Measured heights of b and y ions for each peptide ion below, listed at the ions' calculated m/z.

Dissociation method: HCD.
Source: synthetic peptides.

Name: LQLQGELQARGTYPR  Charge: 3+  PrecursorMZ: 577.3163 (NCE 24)
175.12, 1 (y1+)
242.15, 27 (b2+)
297.16, 1 (y5++)
355.23, 5 (b3+)
375.21, 1 (y6++)
410.72, 1 (y7++)
435.24, 1 (y3+)
474.75, 1 (y8++)
483.29, 1 (b4+)
531.30, 3 (y9++)
536.28, 1 (y4+)
593.30, 1 (y5+)
595.82, 2 (y10++)
624.33, 26 (y11++)
669.36, 1 (b6+)
688.36, 32 (y12++)
744.90, 100 (y13++)
782.44, 1 (b7+)
808.93, 3 (y14++)

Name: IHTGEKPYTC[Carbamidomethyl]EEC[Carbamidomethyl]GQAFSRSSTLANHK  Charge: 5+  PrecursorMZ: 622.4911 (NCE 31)
147.11, 7 (y1+)
251.15, 39 (b2+)
284.17, 8 (y2+)
291.67, 1 (y5++)
333.68, 1 (b6++)
352.20, 8 (b3+)
398.21, 5 (y3+)
416.55, 2 (y11+++)
440.23, 3 (y12+++)
463.74, 2 (b8++)
469.25, 13 (y4+)
507.28, 1 (y9++)
514.26, 5 (b9++)
538.26, 8 (b5+)
550.79, 19 (y10++)
555.27, 5 (y15+++)
582.34, 5 (y5+)
594.28, 21 (b10++)
598.28, 2 (y16+++)
624.33, 55 (y11++)
641.30, 2 (y17+++)
658.80, 28 (b11++)
659.85, 100 (y12++)
666.36, 4 (b6+)
683.38, 1 (y6+)
723.32, 33 (b12++)
752.39, 35 (y14++)
780.34, 2 (b20+++)
803.34, 11 (b13++)
831.85, 8 (b14++)
832.40, 11 (y15++)
895.88, 3 (b15++)
896.92, 5 (y16++)
1445.64, 1 (b12+)

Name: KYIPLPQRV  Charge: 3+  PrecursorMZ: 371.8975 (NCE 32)
118.09, 4 (y1+)
250.15, 12 (y4++)
274.19, 4 (y2+)
292.17, 5 (b2+)
355.22, 1 (y6++)
402.25, 16 (y3+)
405.25, 44 (b3+)
499.30, 100 (y4+)
502.30, 21 (b4+)
612.38, 1 (y5+)
615.39, 2 (b5+)

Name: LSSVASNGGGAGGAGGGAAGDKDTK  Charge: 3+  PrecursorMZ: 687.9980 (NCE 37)
147.11, 16 (y1+)
201.12, 35 (b2+)
246.14, 3 (y4++)
248.16, 100 (y2+)
288.16, 15 (b3+)
363.19, 21 (y3+)
367.69, 3 (y7++)
387.22, 5 (b4+)
431.72, 4 (y9++)
458.26, 4 (b5+)
460.23, 6 (y10++)
488.74, 15 (y11++)
491.28, 42 (y4+)
552.77, 8 (y13++)
581.28, 20 (y14++)
606.31, 13 (y5+)
616.80, 7 (y15++)
645.31, 19 (y16++)
663.33, 49 (y6+)
673.82, 13 (y17++)
702.33, 31 (y18++)
716.36, 8 (b8+)
734.37, 46 (y7+)
759.35, 20 (y19++)
802.87, 31 (y20++)
805.41, 14 (y8+)
838.39, 32 (y21++)
862.43, 23 (y9+)
887.92, 4 (y22++)
901.44, 6 (b11+)
919.45, 30 (y10+)
931.44, 5 (y23++)
958.44, 10 (b24++)
958.46, 10 (b12+)
974.95, 4 (y24++)
976.47, 77 (y11+)
1047.51, 20 (y12+)
1086.52, 5 (b14+)
1104.53, 29 (y13+)
1143.54, 8 (b15+)
1161.55, 55 (y14+)
1232.59, 13 (y15+)
1289.61, 12 (y16+)
1346.63, 9 (y17+)
1403.65, 12 (y18+)
1517.69, 2 (y19+)
1604.73, 3 (y20+)